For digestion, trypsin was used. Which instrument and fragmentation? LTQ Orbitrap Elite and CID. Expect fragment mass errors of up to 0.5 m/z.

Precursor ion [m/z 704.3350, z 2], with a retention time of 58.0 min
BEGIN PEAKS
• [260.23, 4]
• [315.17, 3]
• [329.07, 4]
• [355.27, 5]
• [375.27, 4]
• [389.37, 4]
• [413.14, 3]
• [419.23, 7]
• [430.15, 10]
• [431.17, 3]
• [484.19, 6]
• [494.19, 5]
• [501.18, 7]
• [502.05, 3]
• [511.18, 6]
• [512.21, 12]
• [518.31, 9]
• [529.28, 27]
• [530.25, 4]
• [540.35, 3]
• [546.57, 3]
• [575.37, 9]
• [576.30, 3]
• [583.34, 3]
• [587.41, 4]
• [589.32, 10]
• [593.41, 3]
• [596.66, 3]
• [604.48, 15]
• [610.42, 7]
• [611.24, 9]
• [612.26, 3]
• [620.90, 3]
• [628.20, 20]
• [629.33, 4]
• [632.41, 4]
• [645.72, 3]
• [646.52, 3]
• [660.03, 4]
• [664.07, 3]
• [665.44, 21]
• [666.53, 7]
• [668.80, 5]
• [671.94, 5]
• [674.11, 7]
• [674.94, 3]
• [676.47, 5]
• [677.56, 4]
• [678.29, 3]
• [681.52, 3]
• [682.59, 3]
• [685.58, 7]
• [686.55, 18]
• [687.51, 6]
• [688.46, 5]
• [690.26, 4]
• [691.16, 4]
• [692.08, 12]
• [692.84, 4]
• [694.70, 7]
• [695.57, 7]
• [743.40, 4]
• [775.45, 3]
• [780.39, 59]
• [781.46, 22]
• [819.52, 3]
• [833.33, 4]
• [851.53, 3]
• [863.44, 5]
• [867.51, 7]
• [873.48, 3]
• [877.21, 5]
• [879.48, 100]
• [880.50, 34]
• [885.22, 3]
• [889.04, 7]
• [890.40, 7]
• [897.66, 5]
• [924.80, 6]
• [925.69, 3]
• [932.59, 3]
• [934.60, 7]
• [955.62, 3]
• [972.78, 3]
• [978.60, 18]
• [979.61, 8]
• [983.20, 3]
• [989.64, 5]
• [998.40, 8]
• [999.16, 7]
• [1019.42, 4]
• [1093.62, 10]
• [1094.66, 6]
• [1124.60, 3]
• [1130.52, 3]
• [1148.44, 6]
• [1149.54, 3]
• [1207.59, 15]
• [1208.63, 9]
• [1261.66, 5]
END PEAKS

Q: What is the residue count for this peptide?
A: 12 amino acid residues.

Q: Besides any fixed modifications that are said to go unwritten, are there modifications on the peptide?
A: No, none.

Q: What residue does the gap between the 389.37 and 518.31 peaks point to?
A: Gap 128.94: glutamate (E), residue mass 129.04.

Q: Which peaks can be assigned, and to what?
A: 260.23 (y2), 389.37 (y3), 518.31 (y4), 665.44 (y5), 780.39 (y6), 879.48 (y7), 978.60 (y8), 1093.62 (y9), 1207.59 (y10), 604.48 (y10²⁺), 315.17 (b3), 430.15 (b4), 529.28 (b5), 628.20 (b6), 743.40 (b7), 890.40 (b8), 1019.42 (b9), 1148.44 (b10), 1261.66 (b11), 413.14 (b4-NH3), 511.18 (b5-H2O), 512.21 (b5-NH3), 611.24 (b6-NH3), 873.48 (b8-NH3), 1130.52 (b10-H2O), 431.17 (b4+i), 530.25 (b5+i), 612.26 (b6-NH3+i), 629.33 (b6+i), 666.53 (y5+i), 781.46 (y6+i), 880.50 (y7+i), 979.61 (y8+i), 1094.66 (y9+i), 1149.54 (b10+i), 1208.63 (y10+i)

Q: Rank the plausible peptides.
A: AENDVVDFEELK [confident, 99%]

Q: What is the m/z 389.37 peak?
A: The ion y3 accounts for m/z 389.37: the last 3 residues (ELK), charge 1+.

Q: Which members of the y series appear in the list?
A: y2, y3, y4, y5, y6, y7, y8, y9 and y10.

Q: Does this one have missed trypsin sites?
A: It has none.

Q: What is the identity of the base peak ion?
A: m/z 879.48 is identified as y7, representing the last 7 residues (VDFEELK), charge 1+.